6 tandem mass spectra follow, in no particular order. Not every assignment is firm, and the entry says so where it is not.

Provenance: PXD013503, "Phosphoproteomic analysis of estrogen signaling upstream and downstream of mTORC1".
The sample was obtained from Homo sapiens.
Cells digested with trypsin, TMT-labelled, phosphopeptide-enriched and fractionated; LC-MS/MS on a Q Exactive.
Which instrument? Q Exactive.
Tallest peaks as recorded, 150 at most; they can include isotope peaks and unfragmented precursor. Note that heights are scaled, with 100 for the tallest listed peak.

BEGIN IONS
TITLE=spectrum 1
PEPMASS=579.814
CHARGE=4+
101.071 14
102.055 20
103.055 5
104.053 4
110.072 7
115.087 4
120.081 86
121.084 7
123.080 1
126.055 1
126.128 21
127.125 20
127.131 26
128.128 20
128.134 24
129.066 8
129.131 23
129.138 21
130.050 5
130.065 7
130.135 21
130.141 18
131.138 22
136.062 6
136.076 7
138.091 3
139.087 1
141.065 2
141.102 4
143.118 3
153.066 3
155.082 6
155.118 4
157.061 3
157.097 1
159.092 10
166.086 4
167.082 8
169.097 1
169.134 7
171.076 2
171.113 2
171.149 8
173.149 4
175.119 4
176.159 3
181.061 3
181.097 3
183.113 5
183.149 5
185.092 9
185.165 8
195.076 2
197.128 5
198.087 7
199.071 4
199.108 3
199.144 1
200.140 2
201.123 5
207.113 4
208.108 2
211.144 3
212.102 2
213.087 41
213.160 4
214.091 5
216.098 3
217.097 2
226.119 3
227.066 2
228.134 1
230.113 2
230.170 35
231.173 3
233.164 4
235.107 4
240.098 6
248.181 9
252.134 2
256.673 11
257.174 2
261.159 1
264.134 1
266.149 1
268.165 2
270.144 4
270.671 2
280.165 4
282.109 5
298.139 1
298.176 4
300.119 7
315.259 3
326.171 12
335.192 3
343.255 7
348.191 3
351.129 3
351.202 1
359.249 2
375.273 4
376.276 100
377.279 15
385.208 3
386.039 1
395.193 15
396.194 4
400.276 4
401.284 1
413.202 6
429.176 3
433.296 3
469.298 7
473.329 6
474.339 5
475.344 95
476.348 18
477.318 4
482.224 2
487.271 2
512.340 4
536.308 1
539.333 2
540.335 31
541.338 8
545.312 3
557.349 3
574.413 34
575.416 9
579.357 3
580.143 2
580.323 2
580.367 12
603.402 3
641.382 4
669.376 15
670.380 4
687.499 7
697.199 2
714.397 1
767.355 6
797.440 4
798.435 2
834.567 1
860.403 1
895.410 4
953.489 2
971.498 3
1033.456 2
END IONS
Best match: (+229.16)-LGS(+79.97)AEQSSPDLSFLVVK(+229.16) selected as M+1
Estimated probability: 0.99
Close rivals: nothing close
Peak identities: y1 at 376.276, y2 at 475.344, y3 at 574.413, y4 at 687.499, y5 at 834.567, b1 at 343.255, b2 at 400.276, b5 at 767.355, b6 at 895.410, y1-NH3 at 359.249, b3-H3PO4 at 469.298, b4-H3PO4 at 540.335, b5-H3PO4 at 669.376, b6-H3PO4 at 797.440, b8-H3PO4 at 971.498, a1 at 315.259, SP-CO internal at 157.097, SP-H2O internal at 167.082, VV-CO internal at 171.149, LS-H2O internal at 183.113, SP internal at 185.092, LV-CO internal at 185.165, QS-H2O internal at 198.087, VV internal at 199.144, LS internal at 201.123, SF-CO internal at 207.113, PD internal at 213.087, LV internal at 213.160, QS internal at 216.098, SF-H2O internal at 217.097, FL-CO internal at 233.164, SF internal at 235.107, FL internal at 261.159, SPD-H2O internal at 282.109, SPD internal at 300.119, PDL internal at 326.171, LSF internal at 348.191, SPDL internal at 413.202, immonium Q at 101.071, immonium E at 102.055, immonium F at 120.081, cleaved tag at 230.170, reporter at 126.128, reporter at 127.125, reporter at 127.131, reporter at 128.128, reporter at 128.134, reporter at 129.131, reporter at 129.138, reporter at 130.135, reporter at 130.141, reporter at 131.138, immonium F M+1 at 121.084, PD internal M+1 at 214.091, cleaved tag M+1 at 231.173, y1 M+1 at 377.279, b2 M+1 at 401.284, y2 M+1 at 476.348, b4-H3PO4 M+1 at 541.338, y3 M+1 at 575.416, b5-H3PO4 M+1 at 670.380, b6-H3PO4 M+1 at 798.435

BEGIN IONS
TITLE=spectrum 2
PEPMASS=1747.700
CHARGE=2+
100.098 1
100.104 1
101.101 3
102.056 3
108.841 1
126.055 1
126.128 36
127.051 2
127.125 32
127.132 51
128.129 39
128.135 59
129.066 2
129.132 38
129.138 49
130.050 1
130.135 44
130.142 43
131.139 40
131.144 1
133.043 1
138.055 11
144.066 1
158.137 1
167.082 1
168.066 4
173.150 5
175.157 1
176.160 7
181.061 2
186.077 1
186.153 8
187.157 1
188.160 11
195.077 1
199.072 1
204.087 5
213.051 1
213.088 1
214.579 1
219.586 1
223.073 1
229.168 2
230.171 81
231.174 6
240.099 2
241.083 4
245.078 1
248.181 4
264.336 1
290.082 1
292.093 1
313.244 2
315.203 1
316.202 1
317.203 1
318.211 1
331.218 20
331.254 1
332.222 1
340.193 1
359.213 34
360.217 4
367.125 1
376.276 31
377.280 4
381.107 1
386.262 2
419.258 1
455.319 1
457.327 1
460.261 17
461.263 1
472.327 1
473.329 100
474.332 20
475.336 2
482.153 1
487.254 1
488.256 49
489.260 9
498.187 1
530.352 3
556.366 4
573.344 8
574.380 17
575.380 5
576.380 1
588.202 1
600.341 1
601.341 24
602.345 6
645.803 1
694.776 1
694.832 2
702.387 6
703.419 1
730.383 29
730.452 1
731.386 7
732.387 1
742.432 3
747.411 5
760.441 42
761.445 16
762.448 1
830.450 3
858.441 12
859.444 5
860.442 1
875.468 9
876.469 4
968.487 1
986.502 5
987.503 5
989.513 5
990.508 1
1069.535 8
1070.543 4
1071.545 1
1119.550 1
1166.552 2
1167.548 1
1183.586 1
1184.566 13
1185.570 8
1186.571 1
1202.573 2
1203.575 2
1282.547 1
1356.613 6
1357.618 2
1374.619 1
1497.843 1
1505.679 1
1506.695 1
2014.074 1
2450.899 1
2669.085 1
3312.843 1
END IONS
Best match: (+229.16)-EELEQQT(+79.97)DGDC(+57.02)EEDEEEENDGETPK(+229.16) selected as M+2
Estimated probability: 0.95
Close rivals: nothing close
Peak identities: y1 at 376.276, y2 at 473.329, y3 at 574.380, y4 at 703.419, y5 at 760.441, y6 at 875.468, y7 at 989.513, y11 at 1505.679, b1 at 359.213, b2 at 488.256, b3 at 601.341, b4 at 730.383, b5 at 858.441, b6 at 986.502, b8 at 1282.547, y2-H2O at 455.319, y3-H2O at 556.366, y5-H2O at 742.432, b6-H2O at 968.487, b7-H3PO4 at 1069.535, b8-H3PO4 at 1184.566, b10-H3PO4 at 1356.613, a1 at 331.218, a2 at 460.261, a3 at 573.344, a4 at 702.387, a5 at 830.450, ED internal at 245.078, C(+57.02)E internal at 290.082, immonium E at 102.056, immonium C(cam) at 133.043, cleaved tag at 230.171, reporter at 126.128, reporter at 127.125, reporter at 127.132, reporter at 128.129, reporter at 128.135, reporter at 129.132, reporter at 129.138, reporter at 130.135, reporter at 130.142, reporter at 131.139, reporter at 131.144, cleaved tag M+1 at 231.174, a1 M+1 at 332.222, b1 M+1 at 360.217, y1 M+1 at 377.280, a2 M+1 at 461.263, y2 M+1 at 474.332, y2 M+2 at 475.336, b2 M+1 at 489.260, y3 M+1 at 575.380, y3 M+2 at 576.380, b3 M+1 at 602.345, b4 M+1 at 731.386, b4 M+2 at 732.387, y5 M+1 at 761.445, y5 M+2 at 762.448, b5 M+1 at 859.444, b5 M+2 at 860.442, y6 M+1 at 876.469, b6 M+1 at 987.503, y7 M+1 at 990.508, b7-H3PO4 M+1 at 1070.543, b7-H3PO4 M+2 at 1071.545, b8-H3PO4 M+1 at 1185.570, b8-H3PO4 M+2 at 1186.571, b10-H3PO4 M+1 at 1357.618, y11 M+1 at 1506.695

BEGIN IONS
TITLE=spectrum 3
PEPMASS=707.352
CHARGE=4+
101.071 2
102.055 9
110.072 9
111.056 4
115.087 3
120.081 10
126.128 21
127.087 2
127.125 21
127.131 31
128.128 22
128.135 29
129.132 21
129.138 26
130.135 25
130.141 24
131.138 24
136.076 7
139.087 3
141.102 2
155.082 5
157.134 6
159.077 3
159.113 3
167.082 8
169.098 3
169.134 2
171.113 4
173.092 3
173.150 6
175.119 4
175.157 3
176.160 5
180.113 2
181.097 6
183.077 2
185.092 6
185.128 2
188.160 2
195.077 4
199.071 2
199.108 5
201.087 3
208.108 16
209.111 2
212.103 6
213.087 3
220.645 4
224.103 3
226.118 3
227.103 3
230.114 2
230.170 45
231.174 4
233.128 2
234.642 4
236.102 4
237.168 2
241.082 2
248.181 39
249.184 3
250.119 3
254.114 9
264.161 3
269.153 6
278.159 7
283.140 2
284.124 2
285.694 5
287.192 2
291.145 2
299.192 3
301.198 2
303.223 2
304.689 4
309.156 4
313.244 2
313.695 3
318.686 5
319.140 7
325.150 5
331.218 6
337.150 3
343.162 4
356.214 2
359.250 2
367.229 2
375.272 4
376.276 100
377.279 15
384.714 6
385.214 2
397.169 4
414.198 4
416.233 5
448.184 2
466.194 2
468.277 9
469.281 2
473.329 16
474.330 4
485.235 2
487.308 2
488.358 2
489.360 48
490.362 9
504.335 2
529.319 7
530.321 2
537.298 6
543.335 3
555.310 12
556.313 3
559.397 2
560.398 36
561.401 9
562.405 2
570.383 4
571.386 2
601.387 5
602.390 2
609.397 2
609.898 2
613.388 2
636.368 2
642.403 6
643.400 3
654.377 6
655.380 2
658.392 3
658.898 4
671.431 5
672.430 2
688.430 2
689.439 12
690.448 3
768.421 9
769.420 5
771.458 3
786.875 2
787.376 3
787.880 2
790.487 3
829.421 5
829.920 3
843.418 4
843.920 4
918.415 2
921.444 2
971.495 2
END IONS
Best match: (+229.16)-THSVNPEDRFC(+57.02)LSS(+79.97)PTEALK(+229.16)
Estimated probability: 0.70
Close rivals: (+229.16)-THSVNPEDRFC(+57.02)LS(+79.97)SPTEALK(+229.16), 0.25
Peak identities (first sequence): y1 at 376.276, y2 at 489.360, y3 at 560.398, y4 at 689.439, y5 at 790.487, b1 at 331.218, b2 at 468.277, b2++ at 234.642, b3 at 555.310, b3++ at 278.159, b4 at 654.377, b5 at 768.421, b5++ at 384.714, b11++ at 786.875, b12++ at 843.418, y1-NH3 at 359.250, y4-H2O at 671.431, b3-H2O at 537.298, b3-H2O++ at 269.153, b4-H2O at 636.368, b4-H2O++ at 318.686, b14-H3PO4++ at 921.444, a1 at 303.223, AL-CO internal at 157.134, PT-CO internal at 171.113, EA-CO internal at 173.092, PT-H2O internal at 181.097, EA-H2O internal at 183.077, AL internal at 185.128, PT internal at 199.108, EA internal at 201.087, NP internal at 212.103, PE internal at 227.103, immonium E at 102.055, immonium H at 110.072, immonium F at 120.081, cleaved tag at 230.170, reporter at 126.128, reporter at 127.125, reporter at 127.131, reporter at 128.128, reporter at 128.135, reporter at 129.132, reporter at 129.138, reporter at 130.135, reporter at 130.141, reporter at 131.138, cleaved tag M+1 at 231.174, y1 M+1 at 377.279, b5++ M+1 at 385.214, b2 M+1 at 469.281, y2 M+1 at 490.362, b3 M+1 at 556.313, y3 M+1 at 561.401, y3 M+2 at 562.405, b4 M+1 at 655.380, y4-H2O M+1 at 672.430, y4 M+1 at 690.448, b5 M+1 at 769.420, b11++ M+1 at 787.376, b11++ M+2 at 787.880, b12++ M+1 at 843.920

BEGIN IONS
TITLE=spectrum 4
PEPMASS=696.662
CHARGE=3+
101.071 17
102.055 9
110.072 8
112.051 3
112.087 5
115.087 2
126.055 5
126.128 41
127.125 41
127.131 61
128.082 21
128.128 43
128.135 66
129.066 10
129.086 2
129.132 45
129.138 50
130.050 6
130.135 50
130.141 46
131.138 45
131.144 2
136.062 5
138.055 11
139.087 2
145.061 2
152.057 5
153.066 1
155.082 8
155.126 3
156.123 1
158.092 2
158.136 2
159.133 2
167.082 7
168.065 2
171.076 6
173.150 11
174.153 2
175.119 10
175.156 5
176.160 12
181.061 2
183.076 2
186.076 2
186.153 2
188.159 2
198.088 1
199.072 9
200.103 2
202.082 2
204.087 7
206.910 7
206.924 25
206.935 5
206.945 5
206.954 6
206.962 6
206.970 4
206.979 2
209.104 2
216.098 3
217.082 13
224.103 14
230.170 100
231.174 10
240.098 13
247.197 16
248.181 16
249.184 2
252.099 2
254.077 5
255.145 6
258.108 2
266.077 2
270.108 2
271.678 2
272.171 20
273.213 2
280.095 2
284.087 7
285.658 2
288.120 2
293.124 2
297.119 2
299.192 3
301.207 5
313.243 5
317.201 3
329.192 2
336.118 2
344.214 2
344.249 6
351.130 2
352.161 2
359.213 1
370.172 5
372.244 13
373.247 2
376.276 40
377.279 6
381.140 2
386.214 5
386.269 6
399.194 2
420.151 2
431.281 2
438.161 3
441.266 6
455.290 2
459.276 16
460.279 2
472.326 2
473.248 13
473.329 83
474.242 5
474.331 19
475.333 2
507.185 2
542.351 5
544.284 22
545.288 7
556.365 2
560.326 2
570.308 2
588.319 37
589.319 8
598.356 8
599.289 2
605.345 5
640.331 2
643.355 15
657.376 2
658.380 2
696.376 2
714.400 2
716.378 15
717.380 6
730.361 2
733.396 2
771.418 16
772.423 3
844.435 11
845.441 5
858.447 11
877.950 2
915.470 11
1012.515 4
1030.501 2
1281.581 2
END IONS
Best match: (+229.16)-ALGS(+79.97)RNS(+79.97)PGSQVASNPR selected as M+1
Estimated probability: 0.98
Close rivals: nothing close
Peak identities: y1 at 175.119, y2 at 272.171, y3 at 386.214, y4 at 473.248, y5 at 544.284, y6 at 643.355, y7 at 771.418, y8 at 858.447, y9 at 915.470, y10 at 1012.515, b1 at 301.207, y1-NH3 at 158.092, y2-NH3 at 255.145, a1 at 273.213, immonium Q at 101.071, immonium R-NH3 at 112.087, cleaved tag at 230.170, reporter at 126.128, reporter at 127.125, reporter at 127.131, reporter at 128.128, reporter at 128.135, reporter at 129.132, reporter at 129.138, reporter at 130.135, reporter at 130.141, reporter at 131.138, reporter at 131.144, cleaved tag M+1 at 231.174, y5 M+1 at 545.288, y7 M+1 at 772.423
Probably mixed in: (+229.16)-AASEQQADT(+79.97)SGGDSPK(+229.16) [z=3] - b2 at 372.244, y1 at 376.276, b3 at 459.276, y2 at 473.329, b4 at 588.319, b5 at 716.378, b6 at 844.435, b8 at 1030.501

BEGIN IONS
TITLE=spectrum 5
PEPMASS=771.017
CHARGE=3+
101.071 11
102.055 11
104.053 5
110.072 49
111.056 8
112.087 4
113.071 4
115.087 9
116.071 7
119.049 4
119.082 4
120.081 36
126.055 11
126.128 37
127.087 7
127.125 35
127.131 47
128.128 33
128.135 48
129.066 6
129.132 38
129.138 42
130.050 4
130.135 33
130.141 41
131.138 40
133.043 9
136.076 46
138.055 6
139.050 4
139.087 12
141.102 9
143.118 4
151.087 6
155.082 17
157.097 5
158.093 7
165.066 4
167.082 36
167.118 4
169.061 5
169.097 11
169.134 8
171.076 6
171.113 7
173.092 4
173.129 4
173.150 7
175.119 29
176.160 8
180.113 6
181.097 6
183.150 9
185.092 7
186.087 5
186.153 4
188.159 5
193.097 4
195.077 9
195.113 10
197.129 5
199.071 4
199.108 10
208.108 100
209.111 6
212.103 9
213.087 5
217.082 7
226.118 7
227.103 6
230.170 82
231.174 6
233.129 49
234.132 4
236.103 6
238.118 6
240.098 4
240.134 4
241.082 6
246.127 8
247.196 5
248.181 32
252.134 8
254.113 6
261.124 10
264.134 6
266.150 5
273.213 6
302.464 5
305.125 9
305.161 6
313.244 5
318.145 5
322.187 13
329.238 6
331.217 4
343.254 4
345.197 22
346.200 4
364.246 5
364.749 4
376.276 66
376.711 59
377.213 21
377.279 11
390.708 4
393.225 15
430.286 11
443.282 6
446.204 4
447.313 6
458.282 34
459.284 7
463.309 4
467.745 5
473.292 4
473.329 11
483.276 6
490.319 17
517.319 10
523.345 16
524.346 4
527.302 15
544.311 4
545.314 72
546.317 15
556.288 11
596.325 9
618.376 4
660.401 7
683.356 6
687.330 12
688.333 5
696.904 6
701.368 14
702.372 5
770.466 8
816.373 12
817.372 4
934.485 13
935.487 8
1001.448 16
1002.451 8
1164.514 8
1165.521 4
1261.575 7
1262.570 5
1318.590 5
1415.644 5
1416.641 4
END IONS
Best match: (+229.16)-DLSSS(+79.97)PPGPYGQEMYAFR
Estimated probability: 0.75
Close rivals: (+229.16)-DLSS(+79.97)SPPGPYGQEMYAFR, 0.25
Peak identities (first sequence): y1 at 175.119, y2 at 322.187, y3 at 393.225, y4 at 556.288, y5 at 687.330, y6 at 816.373, y8 at 1001.448, y9 at 1164.514, y10 at 1261.575, y11 at 1318.590, y12 at 1415.644, b1 at 345.197, b2 at 458.282, b3 at 545.314, y1-NH3 at 158.093, y2-NH3 at 305.161, b3-H2O at 527.302, b5-H3PO4 at 701.368, a2 at 430.286, a3 at 517.319, PPG internal at 252.134, GPY internal at 318.145, PYGQ internal at 446.204, immonium Q at 101.071, immonium E at 102.055, immonium M at 104.053, immonium R-NH3 at 112.087, immonium F at 120.081, immonium Y at 136.076, cleaved tag at 230.170, reporter at 126.128, reporter at 127.125, reporter at 127.131, reporter at 128.128, reporter at 128.135, reporter at 129.132, reporter at 129.138, reporter at 130.135, reporter at 130.141, reporter at 131.138, cleaved tag M+1 at 231.174, b1 M+1 at 346.200, b2 M+1 at 459.284, b3 M+1 at 546.317, y5 M+1 at 688.333, b5-H3PO4 M+1 at 702.372, y6 M+1 at 817.372, y8 M+1 at 1002.451, y9 M+1 at 1165.521, y10 M+1 at 1262.570, y12 M+1 at 1416.641

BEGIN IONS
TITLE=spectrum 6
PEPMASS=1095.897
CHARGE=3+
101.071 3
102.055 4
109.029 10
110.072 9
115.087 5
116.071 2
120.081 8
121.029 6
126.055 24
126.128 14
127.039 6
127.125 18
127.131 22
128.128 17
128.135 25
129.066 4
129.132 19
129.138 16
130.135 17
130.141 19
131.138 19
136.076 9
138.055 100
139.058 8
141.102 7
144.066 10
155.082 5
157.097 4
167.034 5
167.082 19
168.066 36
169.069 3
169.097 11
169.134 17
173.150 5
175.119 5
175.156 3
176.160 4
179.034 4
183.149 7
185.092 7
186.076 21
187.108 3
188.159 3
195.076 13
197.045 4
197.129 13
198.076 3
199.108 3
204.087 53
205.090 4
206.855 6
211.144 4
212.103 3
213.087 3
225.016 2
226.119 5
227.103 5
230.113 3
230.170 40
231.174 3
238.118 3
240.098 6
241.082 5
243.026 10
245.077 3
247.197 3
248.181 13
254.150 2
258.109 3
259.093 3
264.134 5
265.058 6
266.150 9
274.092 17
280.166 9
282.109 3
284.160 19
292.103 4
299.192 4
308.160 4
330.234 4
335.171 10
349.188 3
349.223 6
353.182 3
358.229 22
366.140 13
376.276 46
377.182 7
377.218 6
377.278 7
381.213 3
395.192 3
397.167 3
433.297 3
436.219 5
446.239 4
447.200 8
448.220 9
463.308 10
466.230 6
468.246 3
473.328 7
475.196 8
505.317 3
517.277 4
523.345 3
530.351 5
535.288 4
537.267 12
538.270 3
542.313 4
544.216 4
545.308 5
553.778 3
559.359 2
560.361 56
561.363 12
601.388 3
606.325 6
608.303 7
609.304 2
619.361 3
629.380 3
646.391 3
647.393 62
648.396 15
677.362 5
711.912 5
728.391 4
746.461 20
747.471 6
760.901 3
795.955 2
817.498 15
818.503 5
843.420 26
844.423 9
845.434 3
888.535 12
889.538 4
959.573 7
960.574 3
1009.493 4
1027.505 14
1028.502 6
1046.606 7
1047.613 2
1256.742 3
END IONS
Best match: (+229.16)-QPSWDPSPVSSTVPAPS(+79.97)PLSAAAVSPSK(+229.16)
Estimated probability: 0.55
Close rivals: (+229.16)-QPSWDPSPVS(+79.97)STVPAPSPLSAAAVSPSK(+229.16), 0.15; (+229.16)-QPSWDPSPVSS(+79.97)TVPAPSPLSAAAVSPSK(+229.16), 0.10; (+229.16)-QPSWDPS(+79.97)PVSSTVPAPSPLSAAAVSPSK(+229.16), 0.10
Peak identities (first sequence): y1 at 376.276, y2 at 463.308, y3 at 560.361, y4 at 647.393, y5 at 746.461, y6 at 817.498, y7 at 888.535, y8 at 959.573, y9 at 1046.606, y11 at 1256.742, y13++ at 760.901, b1 at 358.229, b3 at 542.313, b4 at 728.391, b5 at 843.420, b7 at 1027.505, y4-H2O at 629.380, y13-H3PO4++ at 711.912, y15-H3PO4++ at 795.955, b7-H2O at 1009.493, a1 at 330.234, SAA-H2O internal at 212.103, SAA internal at 230.113, PAP internal at 266.150, SPV internal at 284.160, PSPV internal at 381.213, DPSP internal at 397.167, PSPVS internal at 468.246, PS(+79.97)PL internal at 475.196, immonium Q at 101.071, cleaved tag at 230.170, reporter at 126.128, reporter at 127.125, reporter at 127.131, reporter at 128.128, reporter at 128.135, reporter at 129.132, reporter at 129.138, reporter at 130.135, reporter at 130.141, reporter at 131.138, cleaved tag M+1 at 231.174, y1 M+1 at 377.278, y3 M+1 at 561.363, y4 M+1 at 648.396, y5 M+1 at 747.471, y6 M+1 at 818.503, b5 M+1 at 844.423, b5 M+2 at 845.434, y7 M+1 at 889.538, y8 M+1 at 960.574, b7 M+1 at 1028.502, y9 M+1 at 1047.613